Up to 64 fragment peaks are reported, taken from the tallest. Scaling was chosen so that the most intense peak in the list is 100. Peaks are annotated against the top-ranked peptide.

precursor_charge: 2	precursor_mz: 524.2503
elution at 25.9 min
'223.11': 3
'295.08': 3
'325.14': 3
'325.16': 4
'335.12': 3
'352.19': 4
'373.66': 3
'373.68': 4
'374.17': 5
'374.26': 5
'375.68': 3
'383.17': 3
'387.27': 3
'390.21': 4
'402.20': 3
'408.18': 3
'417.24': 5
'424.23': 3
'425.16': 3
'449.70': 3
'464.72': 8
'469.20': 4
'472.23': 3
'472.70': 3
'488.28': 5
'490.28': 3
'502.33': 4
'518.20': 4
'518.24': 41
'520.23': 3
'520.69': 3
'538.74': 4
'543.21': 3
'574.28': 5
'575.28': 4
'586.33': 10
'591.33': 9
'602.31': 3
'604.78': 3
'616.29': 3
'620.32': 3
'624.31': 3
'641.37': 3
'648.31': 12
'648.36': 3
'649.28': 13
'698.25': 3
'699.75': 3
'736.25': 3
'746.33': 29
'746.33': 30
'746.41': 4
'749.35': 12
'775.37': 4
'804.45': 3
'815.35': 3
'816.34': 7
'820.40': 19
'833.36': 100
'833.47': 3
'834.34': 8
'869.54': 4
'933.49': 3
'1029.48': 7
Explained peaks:
518.24 y4+
649.28 y5+
746.33 y6+
373.66 y6++
833.36 y7+
815.35 y7-H2O+
816.34 y7-NH3+
408.18 y7-H2O++
464.72 y8-H2O++
Top candidate: TISPMPMDR
Posterior probability: 98%
Alternatives: -
Modified residues: none; Elemental formula: C43H74N12O14S2; Calculated mass: 1046.4889 Da; Precursor error: -2.7 ppm; Share of listed intensity explained: 44%; Bond coverage: 4 of 8; From protein: Multicopper oxidase PcoA (CCNA_01015, A0A0H3C598); Species: Caulobacter vibrioides; Precursor neutral mass: 1046.486 Da

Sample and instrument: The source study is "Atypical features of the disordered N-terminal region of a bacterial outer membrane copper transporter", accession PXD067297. Species sampled: Caulobacter vibrioides NA1000. Recorded for this sample: strain: NA1000; medium: PYE. Proteins were proteolysed with trypsin. Recorded on timsTOF Pro.